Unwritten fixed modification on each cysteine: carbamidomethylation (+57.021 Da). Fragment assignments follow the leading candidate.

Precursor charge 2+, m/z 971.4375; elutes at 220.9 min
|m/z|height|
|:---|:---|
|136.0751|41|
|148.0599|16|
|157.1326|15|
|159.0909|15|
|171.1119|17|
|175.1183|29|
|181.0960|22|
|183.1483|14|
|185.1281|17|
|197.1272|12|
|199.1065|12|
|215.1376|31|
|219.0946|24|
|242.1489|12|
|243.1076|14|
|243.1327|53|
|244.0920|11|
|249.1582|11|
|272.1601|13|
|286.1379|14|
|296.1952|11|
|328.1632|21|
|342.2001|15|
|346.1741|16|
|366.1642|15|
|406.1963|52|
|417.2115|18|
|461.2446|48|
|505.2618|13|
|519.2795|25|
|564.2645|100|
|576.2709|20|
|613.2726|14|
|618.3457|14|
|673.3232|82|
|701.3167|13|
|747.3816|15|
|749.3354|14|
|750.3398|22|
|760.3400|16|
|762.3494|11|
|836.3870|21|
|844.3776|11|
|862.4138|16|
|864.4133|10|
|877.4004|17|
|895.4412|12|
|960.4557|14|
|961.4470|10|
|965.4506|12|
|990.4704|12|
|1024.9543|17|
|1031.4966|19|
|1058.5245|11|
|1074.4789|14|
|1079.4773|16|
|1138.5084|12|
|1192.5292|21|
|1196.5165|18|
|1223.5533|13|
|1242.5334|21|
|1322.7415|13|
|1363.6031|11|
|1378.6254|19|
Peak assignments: 148.0599 y1 +E; 219.0946 y2 +A; 366.1642 y3 +F; 564.2645 y5 +PT; 750.3398 y6 +W; 243.1327 b2 +IE; 406.1963 b3 +Y; 519.2795 b4 +I; 618.3457 b5 +V; 747.3816 b6 +E; 862.4138 b7 +D; 990.4704 b9 +GA; 1192.5292 b11 +SD; 1378.6254 b12 +W; 215.1376 a2; 244.0920 internal-DGA; 328.1632 internal-PTF-18; 342.2001 internal-IVE; 346.1741 internal-PTF; 417.2115 internal-PTFA; 505.2618 internal-EYIV; 136.0751 imm(Y); 159.0909 imm(W)
Assignment: IEYIVEDGASDWPTFAE
Match probability: 99%
Lower-ranked matches: -
Formula: C89H124N18O31
Precursor error: -3.9 ppm
Explained intensity: 45%
Bonds covered: 12 of 16
Measured neutral mass: 1940.860 Da
Stretches of unproven order: I1-E2, G8-A9, S10-D11, P13-T14

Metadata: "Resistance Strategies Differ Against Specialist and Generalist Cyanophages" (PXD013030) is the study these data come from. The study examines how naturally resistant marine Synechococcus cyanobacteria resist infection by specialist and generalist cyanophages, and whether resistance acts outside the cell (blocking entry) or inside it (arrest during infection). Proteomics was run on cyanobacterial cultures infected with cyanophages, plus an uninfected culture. Sample details: organism: Synechococcus; treatment: cyanophage infection. The digestion used trypsin. Fragment spectra were generated by HCD and measured on Q Exactive.